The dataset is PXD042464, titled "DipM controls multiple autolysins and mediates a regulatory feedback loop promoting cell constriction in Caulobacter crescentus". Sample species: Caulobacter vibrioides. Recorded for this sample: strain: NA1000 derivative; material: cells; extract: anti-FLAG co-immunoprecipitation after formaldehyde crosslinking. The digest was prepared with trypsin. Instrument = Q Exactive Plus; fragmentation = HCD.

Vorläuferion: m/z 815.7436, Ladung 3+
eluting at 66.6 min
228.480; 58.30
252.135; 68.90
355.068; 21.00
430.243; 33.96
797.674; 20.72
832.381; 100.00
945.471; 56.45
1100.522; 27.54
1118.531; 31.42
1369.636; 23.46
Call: DNVAFHTVSFPATILGSEEPWK 60%
Assignments: 430.24 -> y3 | 832.38 -> y7 | 945.47 -> y8 | 1118.53 -> b10 | 1100.52 -> b10-H2O | 1369.64 -> b13-H2O